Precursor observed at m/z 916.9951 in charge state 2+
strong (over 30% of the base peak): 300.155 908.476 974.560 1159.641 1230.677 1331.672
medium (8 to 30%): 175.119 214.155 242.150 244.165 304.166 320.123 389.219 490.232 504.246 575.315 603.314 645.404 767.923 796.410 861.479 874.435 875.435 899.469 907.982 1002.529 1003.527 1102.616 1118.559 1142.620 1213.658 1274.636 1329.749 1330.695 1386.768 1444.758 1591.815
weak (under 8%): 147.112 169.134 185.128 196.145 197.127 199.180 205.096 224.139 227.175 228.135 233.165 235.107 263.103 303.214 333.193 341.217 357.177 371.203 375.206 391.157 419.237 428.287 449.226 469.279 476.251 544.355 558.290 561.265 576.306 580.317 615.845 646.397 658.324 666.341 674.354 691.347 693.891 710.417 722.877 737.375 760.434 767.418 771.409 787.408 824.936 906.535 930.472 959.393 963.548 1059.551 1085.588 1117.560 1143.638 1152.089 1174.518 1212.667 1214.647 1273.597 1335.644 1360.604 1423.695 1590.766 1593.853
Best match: LADFGVAGQLTDTQIKR
ID confidence: 0.99
Formula: C80H133N23O26 | Theoretical neutral mass: 1831.9792 Da | Share of listed intensity explained: 55% | Neutral mass: 1831.976 Da
Labelled peaks: 1230.677: y11, 1159.641: y10, 908.476: precursor-NH3(2+), 300.155: b3, 974.560: y8, 861.479: y7, 1386.768: y13, 907.982: precursor-H2O(2+), 645.404: y5, 175.119: y1, 1102.616: y9, 504.246: b5, 1329.749: y12, 603.314: b6, 320.123: DFG internal, 767.923: y14(2+) iso1, 1213.658: y11-NH3, 304.166: FGV internal, 575.315: a6, 1142.620: y10-NH3, 693.891: y13(2+), 760.434: y6, 1085.588: y9-NH3, 303.214: y2, 767.418: y14(2+), 185.128: b2, 824.936: y15(2+), 615.845: y11(2+), 544.355: y4, 235.107: DF-CO internal, 476.251: a5, 674.354: b7, 1212.667: y11-H2O, 263.103: DF internal, 228.135: GVA internal, 205.096: FG internal
Another precursor seems to contribute: QIFLGGVDKHTQFWR (2+), giving 242.150: b2, 389.219: b3, 737.375: y5, 874.435: y6, 1002.529: y7, 1117.560: y8

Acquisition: The sample was taken from Homo sapiens. Protein cleavage by trypsin. Note that the instrument was Orbitrap Fusion Lumos.